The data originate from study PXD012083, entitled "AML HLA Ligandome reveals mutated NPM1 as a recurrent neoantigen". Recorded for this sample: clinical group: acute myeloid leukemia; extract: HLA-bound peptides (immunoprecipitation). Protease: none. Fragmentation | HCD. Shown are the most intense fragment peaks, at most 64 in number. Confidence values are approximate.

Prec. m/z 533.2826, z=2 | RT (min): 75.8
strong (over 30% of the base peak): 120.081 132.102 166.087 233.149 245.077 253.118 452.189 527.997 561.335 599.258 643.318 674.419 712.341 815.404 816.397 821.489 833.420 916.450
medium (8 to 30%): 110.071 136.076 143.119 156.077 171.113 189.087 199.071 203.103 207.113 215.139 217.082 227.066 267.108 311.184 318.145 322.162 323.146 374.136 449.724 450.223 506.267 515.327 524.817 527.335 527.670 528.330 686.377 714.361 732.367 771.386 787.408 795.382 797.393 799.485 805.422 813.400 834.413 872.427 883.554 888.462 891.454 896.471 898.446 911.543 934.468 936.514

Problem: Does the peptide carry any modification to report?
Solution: No reportable modification.

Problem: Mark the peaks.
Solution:
y(1) +L: 132.102
y(2) +T: 233.149
y(5) +RAT: 561.335
y(6) +L: 674.419
y(7) +F: 821.489
y(8) +D: 936.514
b(2) +ED: 245.077
b(6): 732.367
b(7) +T: 833.420
b(8) +T: 934.468
y(2)-H2O: 215.139
b(2)-H2O: 227.066
b(3)-H2O: 374.136
b(5)-H2O: 643.318
b(5)-H2O^2+: 322.162
b(6)-H2O: 714.361
b(7)-H2O: 815.404
b(8)-H2O: 916.450
a(2): 217.082
a(7): 805.422
internal TT: 203.103
F immonium: 120.081

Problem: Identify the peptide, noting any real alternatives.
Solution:
1. EDFLRATTL 99%
Probably mixed in: NAHEFITSF (2+), giving y(1) 166.087, y(2) 253.118, b(3) 323.146, b(4) 452.189, b(5) 599.258, b(6) 712.341